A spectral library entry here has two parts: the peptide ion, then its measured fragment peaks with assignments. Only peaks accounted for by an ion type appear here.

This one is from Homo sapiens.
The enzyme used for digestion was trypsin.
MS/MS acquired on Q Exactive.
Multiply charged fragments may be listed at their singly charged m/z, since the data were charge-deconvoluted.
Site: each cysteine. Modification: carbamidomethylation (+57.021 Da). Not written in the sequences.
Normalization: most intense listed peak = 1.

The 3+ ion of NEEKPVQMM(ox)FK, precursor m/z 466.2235
mz 101.071 | y 0.13 | annotation Q immonium
mz 102.055 | y 0.23 | annotation E immonium
mz 104.053 | y 0.04 | annotation M immonium
mz 120.080 | y 0.26 | annotation F immonium
mz 129.102 | y 1.00 | annotation y1-H2O
mz 130.086 | y 0.21 | annotation y1-NH3
mz 147.112 | y 0.30 | annotation y1
mz 216.096 | y 0.09 | annotation a2
mz 226.081 | y 0.03 | annotation b2-H2O
mz 244.091 | y 0.04 | annotation b2
mz 294.180 | y 0.10 | annotation y2
mz 377.216 | y 0.02 | annotation y3-CH4SO
mz 440.205 | y 0.02 | annotation y7-NH3 2+
mz 441.213 | y 0.09 | annotation y3
mz 448.719 | y 0.02 | annotation y7 2+
mz 508.256 | y 0.09 | annotation y4-CH4SO
mz 572.255 | y 0.21 | annotation y4
mz 636.314 | y 0.03 | annotation y5-CH4SO
mz 683.284 | y 0.12 | annotation y5-NH3
mz 700.313 | y 0.08 | annotation y5
mz 896.428 | y 0.10 | annotation y7
Confidence: probable, 95%